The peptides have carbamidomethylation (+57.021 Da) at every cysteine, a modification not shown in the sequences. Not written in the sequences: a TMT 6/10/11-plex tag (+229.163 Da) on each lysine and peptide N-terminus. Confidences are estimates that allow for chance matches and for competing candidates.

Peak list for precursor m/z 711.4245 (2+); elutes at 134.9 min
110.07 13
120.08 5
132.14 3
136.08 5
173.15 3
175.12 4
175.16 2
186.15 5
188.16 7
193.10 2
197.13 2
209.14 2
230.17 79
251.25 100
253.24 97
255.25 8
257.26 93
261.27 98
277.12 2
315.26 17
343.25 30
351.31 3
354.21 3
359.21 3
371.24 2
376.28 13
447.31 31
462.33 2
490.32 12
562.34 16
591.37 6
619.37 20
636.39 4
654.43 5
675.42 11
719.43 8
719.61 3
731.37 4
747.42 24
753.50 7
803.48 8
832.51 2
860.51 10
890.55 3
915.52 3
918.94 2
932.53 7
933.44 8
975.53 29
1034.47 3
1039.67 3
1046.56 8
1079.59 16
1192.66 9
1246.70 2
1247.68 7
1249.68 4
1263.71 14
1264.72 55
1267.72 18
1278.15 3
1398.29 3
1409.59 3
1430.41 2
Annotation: 230.17 = whole tag, 447.31 = y2+, 343.25 = b1+, 975.53 = b6+, 747.42 = b4+, 619.37 = b3+, 315.26 = a1+, 562.34 = y3+, 1079.59 = y7+, 376.28 = y1+, 490.32 = b2+, 675.42 = y4+, 860.51 = b5+, 1046.56 = b7+, 803.48 = y5+, 719.43 = a4+, 932.53 = y6+, 591.37 = a3+, 120.08 = F immonium, 462.33 = a2+, 832.51 = a5+
ID: LFEQIDAK, 99%
Modifications: only the fixed ones
Molecular formula: C60[13C]8H110N12[15N]2O18
Calculated monoisotopic mass: 1420.8332 Da
Cleavages seen: 7 of 7
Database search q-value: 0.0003
Observed mass: 1420.834 Da
Order not fixed by the main ion series: none

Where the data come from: The sample comes from Mytilus galloprovincialis. Sample conditions: run type: fraction series; material: gills; mixed conditions: control, solvent control (acetone) and TDCPP 10 µg/L at 7 and 28 days; extract: high pH reversed-phase peptide fraction; fraction: fraction 4. Digested with trypsin. MS used: LTQ Orbitrap Elite.